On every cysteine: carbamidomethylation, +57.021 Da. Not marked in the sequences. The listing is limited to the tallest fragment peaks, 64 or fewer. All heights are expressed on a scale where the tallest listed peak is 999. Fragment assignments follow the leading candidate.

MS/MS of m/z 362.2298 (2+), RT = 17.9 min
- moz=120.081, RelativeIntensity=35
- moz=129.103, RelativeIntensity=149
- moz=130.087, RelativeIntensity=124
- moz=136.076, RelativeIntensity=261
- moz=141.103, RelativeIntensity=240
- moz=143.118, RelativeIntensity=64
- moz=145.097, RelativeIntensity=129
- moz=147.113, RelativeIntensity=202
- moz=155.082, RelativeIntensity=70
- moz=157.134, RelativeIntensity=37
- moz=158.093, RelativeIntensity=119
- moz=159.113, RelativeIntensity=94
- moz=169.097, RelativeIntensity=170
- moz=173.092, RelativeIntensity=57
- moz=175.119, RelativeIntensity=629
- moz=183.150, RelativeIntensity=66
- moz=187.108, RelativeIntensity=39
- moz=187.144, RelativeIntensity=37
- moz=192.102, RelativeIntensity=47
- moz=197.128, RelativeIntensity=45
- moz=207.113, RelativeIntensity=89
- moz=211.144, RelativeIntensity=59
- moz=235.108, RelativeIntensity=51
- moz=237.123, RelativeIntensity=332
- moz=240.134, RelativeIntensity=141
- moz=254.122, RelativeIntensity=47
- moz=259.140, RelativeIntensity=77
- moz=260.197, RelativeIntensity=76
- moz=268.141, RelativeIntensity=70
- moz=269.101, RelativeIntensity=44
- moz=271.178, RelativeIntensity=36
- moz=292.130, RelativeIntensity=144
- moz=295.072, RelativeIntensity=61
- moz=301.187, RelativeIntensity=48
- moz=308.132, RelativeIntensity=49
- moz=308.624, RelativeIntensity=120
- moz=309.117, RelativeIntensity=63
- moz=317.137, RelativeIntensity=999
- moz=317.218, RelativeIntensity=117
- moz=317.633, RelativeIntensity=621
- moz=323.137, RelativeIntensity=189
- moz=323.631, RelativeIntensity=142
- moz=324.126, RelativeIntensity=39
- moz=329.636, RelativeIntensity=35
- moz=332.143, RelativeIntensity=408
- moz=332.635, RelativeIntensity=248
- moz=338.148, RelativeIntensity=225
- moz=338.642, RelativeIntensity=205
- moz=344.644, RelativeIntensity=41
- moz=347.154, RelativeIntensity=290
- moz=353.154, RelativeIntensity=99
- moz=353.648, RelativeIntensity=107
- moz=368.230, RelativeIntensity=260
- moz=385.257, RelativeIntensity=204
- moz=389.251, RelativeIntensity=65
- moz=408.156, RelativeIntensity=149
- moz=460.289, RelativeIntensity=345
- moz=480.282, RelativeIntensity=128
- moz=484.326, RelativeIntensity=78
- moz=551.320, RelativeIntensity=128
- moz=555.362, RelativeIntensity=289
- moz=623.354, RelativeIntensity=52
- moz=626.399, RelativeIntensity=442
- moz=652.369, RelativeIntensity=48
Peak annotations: y1+ +R = 175.119; y3+ +PL = 385.257; y4+ +V = 484.326; y5+ +A = 555.362; y6+ +A = 626.399; b2+ +PA = 169.097; b3+ +A = 240.134; y1-NH3+ = 158.093; y2-NH3+ = 271.178; y3-NH3+ = 368.230; a2+ = 141.103
Proposed peptide: PAAVPLR (confidence 98%)
Calculated mass: 722.4439 Da; Precursor mass error: +1.6 ppm; Matched intensity: 26%; Backbone bonds with an ion: 5 of 6; Precursor neutral mass: 722.445 Da

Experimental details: Species: Moorella thermoacetica ATCC 39073. Sample conditions: strain: ATCC 39073. The digesting enzyme was trypsin. Instrument: Orbitrap Fusion Lumos (fragmentation by HCD).